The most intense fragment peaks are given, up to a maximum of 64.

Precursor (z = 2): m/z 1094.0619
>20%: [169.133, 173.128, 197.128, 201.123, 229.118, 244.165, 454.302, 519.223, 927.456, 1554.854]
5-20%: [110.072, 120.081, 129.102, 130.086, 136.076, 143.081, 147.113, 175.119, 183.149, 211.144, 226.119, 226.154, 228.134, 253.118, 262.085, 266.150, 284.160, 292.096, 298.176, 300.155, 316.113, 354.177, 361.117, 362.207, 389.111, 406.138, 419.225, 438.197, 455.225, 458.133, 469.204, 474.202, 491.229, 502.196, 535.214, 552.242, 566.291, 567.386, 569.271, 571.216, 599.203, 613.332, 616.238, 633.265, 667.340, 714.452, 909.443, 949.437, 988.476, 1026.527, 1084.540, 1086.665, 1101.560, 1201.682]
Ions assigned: {"244.165": "y2", "454.302": "y4", "1554.854": "y14", "519.223": "b5", "502.196": "b5-NH3", "406.138": "b4", "129.102": "y1-H2O", "469.204": "int(PQQD)", "147.113": "y1", "226.154": "y2-H2O", "491.229": "a5", "616.238": "b6-NH3", "354.177": "int(PQQ)", "389.111": "b4-NH3", "633.265": "b6", "567.386": "y5", "455.225": "b5-CH4SO", "292.096": "b3", "1086.665": "y10", "120.081": "imm. F", "569.271": "b6-CH4SO", "362.207": "int(TLF)", "1201.682": "y11", "130.086": "y1-NH3", "714.452": "y6"}
Call: SGM[+15.9949]NLNPQQDGTTLFIPIPK
Chance of being right: 0.99
Elemental formula: C96H155N25O31S | Theoretical neutral mass: 2186.1042 Da | Error: +2.3 ppm | Bonds covered: 11 of 19 | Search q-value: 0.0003 | Protein: Ribosome-recycling factor, mitochondrial (mRRF1, Q8T0M6) | Protein positions: 157-176 | Taxon: Drosophila melanogaster | Neutral mass: 2186.109 Da

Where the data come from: Organism of origin: Drosophila melanogaster. The peptides result from digestion with trypsin. The measurements used Q Exactive as the mass spectrometer and HCD for fragmentation.